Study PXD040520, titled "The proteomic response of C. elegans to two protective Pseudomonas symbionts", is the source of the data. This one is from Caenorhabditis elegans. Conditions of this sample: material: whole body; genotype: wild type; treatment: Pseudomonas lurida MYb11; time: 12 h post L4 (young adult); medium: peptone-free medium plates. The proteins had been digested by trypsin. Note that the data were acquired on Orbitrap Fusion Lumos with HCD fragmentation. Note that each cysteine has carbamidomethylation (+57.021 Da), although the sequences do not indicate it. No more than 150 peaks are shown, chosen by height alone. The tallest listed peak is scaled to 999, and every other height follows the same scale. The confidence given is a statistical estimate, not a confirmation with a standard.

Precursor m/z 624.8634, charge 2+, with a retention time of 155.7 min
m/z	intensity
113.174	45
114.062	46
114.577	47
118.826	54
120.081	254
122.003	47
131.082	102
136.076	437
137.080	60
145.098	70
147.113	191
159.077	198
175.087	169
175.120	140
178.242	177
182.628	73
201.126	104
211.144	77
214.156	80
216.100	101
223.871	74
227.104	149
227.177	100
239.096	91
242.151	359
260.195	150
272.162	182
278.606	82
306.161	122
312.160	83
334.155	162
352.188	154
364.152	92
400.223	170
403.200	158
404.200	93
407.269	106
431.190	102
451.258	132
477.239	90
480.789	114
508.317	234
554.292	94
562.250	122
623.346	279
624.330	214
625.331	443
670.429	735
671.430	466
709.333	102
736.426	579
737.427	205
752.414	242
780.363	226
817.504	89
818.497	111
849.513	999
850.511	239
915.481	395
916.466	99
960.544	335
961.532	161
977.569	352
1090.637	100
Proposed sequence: SALQIIDTFLK
Estimated probability: 0.99
Lower-ranked matches: -
PTMs: none
Elemental formula: C58H97N13O17
Calculated mass: 1247.7125 Da
Precursor mass error: -0.2 ppm
Explained intensity: 38%
Cleavages seen: 8 of 10
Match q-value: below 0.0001
Species: Caenorhabditis elegans
Order not shown by the fragments: S1-A2, I6-D7
Peak labels:
120.081: F immonium
131.082: a2
147.113: y1
159.077: b2
260.195: y2
272.162: b3
364.152: DTF internal
400.223: b4
407.269: y3
477.239: IDTF internal
508.317: y4
736.426: y6
737.427: y6 M+1
849.513: y7
850.511: y7 M+1
960.544: y8-NH3
977.569: y8
1090.637: y9